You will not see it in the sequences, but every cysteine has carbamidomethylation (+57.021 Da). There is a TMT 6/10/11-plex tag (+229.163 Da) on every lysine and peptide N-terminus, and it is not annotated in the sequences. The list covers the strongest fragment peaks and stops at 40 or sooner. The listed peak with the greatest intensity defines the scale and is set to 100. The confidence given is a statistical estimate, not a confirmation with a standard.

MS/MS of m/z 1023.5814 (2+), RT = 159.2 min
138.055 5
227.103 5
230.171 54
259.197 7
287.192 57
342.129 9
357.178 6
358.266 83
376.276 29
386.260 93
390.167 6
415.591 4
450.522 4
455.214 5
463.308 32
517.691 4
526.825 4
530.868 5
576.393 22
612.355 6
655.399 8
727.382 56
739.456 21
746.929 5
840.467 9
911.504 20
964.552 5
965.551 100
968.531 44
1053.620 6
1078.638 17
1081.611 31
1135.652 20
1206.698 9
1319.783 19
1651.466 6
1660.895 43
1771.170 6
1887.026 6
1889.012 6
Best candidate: GVPEDLAGLPEYLSK
Conf.: 0.99
Modified residues: only the fixed ones; Calculated monoisotopic mass: 2045.1451 Da; Precursor error: +1.6 ppm; Bond coverage: 12 of 14; Measured neutral mass: 2045.148 Da; Stretches of unproven order: P3-E4, P10-E11
Fragment assignments:
376.276  y1
463.308  y2
576.393  y3
739.456  y4
965.551  y6
1078.638  y7
1135.652  y8
1206.698  y9
1319.783  y10
1660.895  y13
287.192  b1
386.260  b2
612.355  b4
727.382  b5
840.467  b6
911.504  b7
968.531  b8
1081.611  b9
259.197  a1
358.266  a2
1053.620  a9
227.103  internal-PE
342.129  internal-PED
357.178  internal-DLAG
390.167  internal-PEY
455.214  internal-PEDL
230.171  whole tag

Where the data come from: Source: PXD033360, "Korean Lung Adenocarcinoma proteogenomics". Sample source (organism): Homo sapiens. Conditions of this sample: material: lung tissue; clinical group: never-smoker lung adenocarcinoma without EGFR or ALK alteration; extract: tryptic peptides, high-pH reversed-phase fraction, global proteome; fraction: 12. Peptides were produced with trypsin as the protease. Acquired on Q Exactive with HCD.